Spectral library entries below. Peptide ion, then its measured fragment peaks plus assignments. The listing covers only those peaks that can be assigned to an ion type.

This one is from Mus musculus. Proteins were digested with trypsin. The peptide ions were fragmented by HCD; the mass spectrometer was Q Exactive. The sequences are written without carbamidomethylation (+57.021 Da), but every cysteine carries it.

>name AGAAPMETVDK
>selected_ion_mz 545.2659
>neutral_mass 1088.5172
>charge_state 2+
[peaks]
> 84.045	4 = immonium E-H2O
> 84.081	13 = immonium K-NH3
> 88.040	4 = immonium D
> 101.071	11 = a2
> 104.053	3 = immonium M
> 115.087	6 = AA-CO internal
> 129.066	22 = b2
> 129.102	12 = y1-H2O
> 130.086	9 = y1-NH3
> 141.102	3 = AP-CO internal
> 143.081	4 = AA internal
> 147.113	14 = y1
> 169.097	4 = AP internal
> 200.103	100 = b3
> 201.123	4 = TV internal
> 229.099	4 = PM internal
> 243.145	30 = a4
> 262.140	5 = y2
> 271.140	18 = b4
> 358.144	6 = PME internal
> 410.199	46 = y7++
> 445.717	6 = y8++
> 459.190	5 = PMET internal
> 462.254	8 = y4
> 558.260	3 = PMETV internal
> 591.301	7 = y5
> 673.283	5 = PMETVD internal
> 722.338	6 = y6
> 819.388	54 = y7
> 890.425	5 = y8
Reliability: 0.99

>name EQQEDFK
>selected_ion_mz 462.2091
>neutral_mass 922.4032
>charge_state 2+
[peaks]
> 84.045	66 = immonium E-H2O
> 84.081	46 = immonium K-NH3
> 101.071	28 = immonium Q
> 101.108	4 = immonium K
> 102.055	15 = a1
> 120.081	12 = immonium F
> 129.102	100 = y1-H2O
> 130.086	17 = y1-NH3
> 147.113	44 = y1
> 240.098	47 = b2-H2O
> 241.082	9 = b2-NH3
> 258.108	8 = b2
> 276.172	4 = y2-H2O
> 294.181	61 = y2
> 333.659	3 = y5++
> 355.124	5 = QED-H2O internal
> 368.157	10 = b3-H2O
> 373.135	5 = QED internal
> 409.208	18 = y3
> 520.240	5 = y4-H2O
> 538.252	15 = y4
> 648.293	4 = y5-H2O
> 649.279	15 = y5-NH3
> 666.309	8 = y5
Reliability: 0.99

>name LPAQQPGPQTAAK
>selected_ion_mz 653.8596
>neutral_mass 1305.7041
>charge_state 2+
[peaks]
> 101.071	21 = immonium Q
> 129.102	48 = y1-H2O
> 130.086	20 = y1-NH3
> 147.113	32 = y1
> 183.148	11 = a2
> 211.145	21 = b2
> 282.182	15 = b3
> 297.155	37 = PAQ internal
> 380.194	13 = QPGP internal
> 385.212	15 = y8++
> 410.239	15 = b4
> 425.216	23 = PAQQ internal
> 538.299	17 = b5
> 597.316	29 = y12++
> 597.818	38 = y12++ M+1
> 615.340	13 = y6
> 672.362	12 = y7
> 769.422	100 = y8
> 880.446	15 = y9-NH3
> 1096.571	15 = y11
Reliability: 0.99